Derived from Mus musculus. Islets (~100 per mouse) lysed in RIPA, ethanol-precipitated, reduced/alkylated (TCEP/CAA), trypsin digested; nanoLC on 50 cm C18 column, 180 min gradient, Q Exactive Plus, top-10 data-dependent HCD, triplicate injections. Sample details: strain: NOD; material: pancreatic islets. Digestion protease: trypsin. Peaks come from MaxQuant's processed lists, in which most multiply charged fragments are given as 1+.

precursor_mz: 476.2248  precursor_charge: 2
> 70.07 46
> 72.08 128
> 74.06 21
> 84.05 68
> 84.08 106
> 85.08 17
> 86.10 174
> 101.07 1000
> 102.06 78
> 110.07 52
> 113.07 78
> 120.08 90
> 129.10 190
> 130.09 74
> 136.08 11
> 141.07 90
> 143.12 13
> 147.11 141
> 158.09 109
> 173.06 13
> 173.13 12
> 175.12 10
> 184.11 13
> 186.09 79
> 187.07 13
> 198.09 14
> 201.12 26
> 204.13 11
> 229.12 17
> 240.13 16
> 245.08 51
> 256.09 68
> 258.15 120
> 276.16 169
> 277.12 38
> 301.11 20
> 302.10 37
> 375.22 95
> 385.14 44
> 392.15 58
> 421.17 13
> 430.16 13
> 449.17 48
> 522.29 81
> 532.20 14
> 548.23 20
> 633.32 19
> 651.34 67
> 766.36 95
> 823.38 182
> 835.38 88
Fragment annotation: 147.11 -> y1 +K | 276.16 -> y2 +E | 375.22 -> y3 +V | 522.29 -> y4 +F | 651.34 -> y5 +E | 766.36 -> y6 +D | 823.38 -> y7 +G | 186.09 -> b2 +[+57.0215]-AG | 301.11 -> b3 +D | 430.16 -> b4 +E | 129.10 -> y1-H2O | 130.09 -> y1-NH3 | 258.15 -> y2-H2O | 633.32 -> y5-H2O | 101.07 -> a1 | 158.09 -> a2 | 173.06 -> internal-GD | 201.12 -> internal-VE-CO | 229.12 -> internal-VE | 245.08 -> internal-DE | 277.12 -> internal-EF | 302.10 -> internal-GDE | 392.15 -> internal-DEF | 449.17 -> internal-GDEF | 72.08 -> imm. V | 84.05 -> imm. E-H2O | 84.08 -> imm. K-NH3 | 102.06 -> imm. E | 120.08 -> imm. F
Best candidate: [+57.0215]-AGDEFVEK
How sure: 0.85
Lower-ranked matches: none of these 0.15
Explained intensity: 79% | Backbone bonds with an ion: 7 of 7 | Neutral mass: 950.435 Da | Residues whose order the peaks leave open: none